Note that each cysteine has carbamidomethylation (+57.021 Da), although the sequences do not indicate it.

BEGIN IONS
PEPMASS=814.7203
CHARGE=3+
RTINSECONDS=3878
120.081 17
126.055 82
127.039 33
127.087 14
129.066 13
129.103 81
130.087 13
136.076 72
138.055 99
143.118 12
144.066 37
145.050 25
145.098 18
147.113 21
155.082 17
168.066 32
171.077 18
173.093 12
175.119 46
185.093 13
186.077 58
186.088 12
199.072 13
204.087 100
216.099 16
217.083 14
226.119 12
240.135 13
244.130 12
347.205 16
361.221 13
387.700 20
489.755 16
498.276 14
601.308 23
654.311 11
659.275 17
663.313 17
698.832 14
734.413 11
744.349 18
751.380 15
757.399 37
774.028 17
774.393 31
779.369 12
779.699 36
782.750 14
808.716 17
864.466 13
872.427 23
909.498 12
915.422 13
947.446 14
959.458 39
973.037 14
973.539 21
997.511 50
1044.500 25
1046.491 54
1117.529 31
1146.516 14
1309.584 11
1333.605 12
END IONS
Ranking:
* KENLEHLGGMSEASSDGTTHSVR (very high, 99%)
PTMs: none
Molecular formula: C98H160N32O39S
Precursor error: +6.1 ppm
Cleavages seen: 12 of 22
Protein: Homeostasis protein (IHoP, A0A1Q0AL85)
Position in protein: 110-132
Organism: Bombyx mori
Observed mass: 2441.139 Da
Stretches of unproven order: K1-H6, S11-E12, G17-T19, S21-V22
Marked peaks: 175.119 is y1, 240.135 is b2-H2O, 361.221 is y3, 489.755 is b9 2+, 498.276 is y4, 654.311 is b12-H2O 2+, 663.313 is b12 2+, 698.832 is b13 2+, 751.380 is b6, 757.399 is y7, 808.716 is precursor-H2O 3+, 864.466 is b7, 872.427 is y8, 959.458 is y9, 1046.491 is y10, 1117.529 is y11, 1333.605 is y13

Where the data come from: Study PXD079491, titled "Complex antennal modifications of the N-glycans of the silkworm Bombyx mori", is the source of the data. The sample analysed here came from Bombyx mori. The sample: extract: HILIC glycopeptide enrichment, trypsin in-solution digest. Proteolytic enzyme: trypsin. Measured on Q Exactive HF (HCD).